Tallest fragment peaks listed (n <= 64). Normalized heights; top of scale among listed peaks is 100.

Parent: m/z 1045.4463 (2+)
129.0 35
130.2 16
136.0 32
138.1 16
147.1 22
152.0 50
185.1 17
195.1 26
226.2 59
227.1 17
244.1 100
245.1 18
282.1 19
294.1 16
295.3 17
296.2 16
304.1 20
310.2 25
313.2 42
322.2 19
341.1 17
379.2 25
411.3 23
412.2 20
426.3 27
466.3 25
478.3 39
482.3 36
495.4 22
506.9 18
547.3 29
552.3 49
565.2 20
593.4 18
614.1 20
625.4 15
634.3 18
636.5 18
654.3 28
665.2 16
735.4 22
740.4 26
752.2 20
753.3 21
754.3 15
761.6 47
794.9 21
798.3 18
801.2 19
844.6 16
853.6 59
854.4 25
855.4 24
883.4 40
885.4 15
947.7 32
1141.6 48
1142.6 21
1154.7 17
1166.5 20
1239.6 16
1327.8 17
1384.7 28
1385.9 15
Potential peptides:
#1 STPSHGSVSSLNS(+79.97)TGSLS(+79.97)PK, probability 0.30
#2 STPSHGSVSSLNSTGS(+79.97)LS(+79.97)PK, probability 0.25
#3 STPSHGSVSSLNST(+79.97)GSLS(+79.97)PK, probability 0.20
#4 STPSHGSVS(+79.97)SLNSTGSLS(+79.97)PK, probability 0.10
These differ only in where the modification sits.
Species: Mus musculus
Peaks accounted for, assuming the first:
- y2, 244.1
- y2-H2O, 226.2
- y3-H3PO4, 313.2
- a5, 482.3
- y1-H2O, 129.0
- b7, 654.3
- y4-H3PO4, 426.3
- b15++, 740.4
- y3, 411.3
- y1, 147.1
- b8-H2O, 735.4
- b8, 753.3
- b12, 1154.7
- y12-H3PO4, 1239.6

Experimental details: organism=Mus musculus. Which instrument? Orbitrap Fusion Lumos. Low-resolution MS/MS; allow 0.5 m/z on fragment masses.